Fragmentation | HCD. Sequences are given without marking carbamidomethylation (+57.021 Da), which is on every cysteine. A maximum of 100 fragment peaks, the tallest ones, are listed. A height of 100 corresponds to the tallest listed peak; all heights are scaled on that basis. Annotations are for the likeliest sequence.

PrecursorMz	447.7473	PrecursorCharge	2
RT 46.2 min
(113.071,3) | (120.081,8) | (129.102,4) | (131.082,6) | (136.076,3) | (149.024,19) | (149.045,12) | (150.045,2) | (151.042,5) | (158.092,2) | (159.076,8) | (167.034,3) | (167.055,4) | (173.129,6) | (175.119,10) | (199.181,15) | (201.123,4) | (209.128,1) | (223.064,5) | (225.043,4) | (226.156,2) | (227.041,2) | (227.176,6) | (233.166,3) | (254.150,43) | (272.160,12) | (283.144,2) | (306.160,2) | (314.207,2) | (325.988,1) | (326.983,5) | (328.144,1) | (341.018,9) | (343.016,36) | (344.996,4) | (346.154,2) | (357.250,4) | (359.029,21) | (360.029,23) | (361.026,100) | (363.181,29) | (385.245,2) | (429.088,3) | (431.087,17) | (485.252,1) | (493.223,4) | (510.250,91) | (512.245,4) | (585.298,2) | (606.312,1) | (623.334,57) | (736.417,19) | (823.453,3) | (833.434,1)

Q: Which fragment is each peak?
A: 175.119 (y1 +R); 306.160 (y2 +M); 363.181 (y3 +G); 510.250 (y4 +F); 623.334 (y5 +L); 736.417 (y6 +L); 823.453 (y7 +S); 159.076 (b2 +AS); 272.160 (b3 +L); 385.245 (b4 +L); 158.092 (y1-NH3); 346.154 (y3-NH3); 493.223 (y4-NH3); 606.312 (y5-NH3); 254.150 (b3-H2O); 131.082 (a2); 357.250 (a4); 173.129 (internal-SL-CO); 199.181 (internal-LL-CO); 201.123 (internal-SL); 227.176 (internal-LL); 314.207 (internal-SLL); 120.081 (immonium F)

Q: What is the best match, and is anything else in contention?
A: ASLLFGMR [0.99]

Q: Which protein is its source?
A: Amyloid beta precursor protein binding family B member 1 (APBB1, O00213), residues 206 to 213.

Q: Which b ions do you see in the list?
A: b2, b3 and b4.

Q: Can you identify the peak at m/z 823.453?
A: m/z 823.453 represents y7, namely the last 7 residues (SLLFGMR), charge 1+.

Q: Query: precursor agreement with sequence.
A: The calculated value is m/z 447.7469, and the resulting error is +0.8 ppm.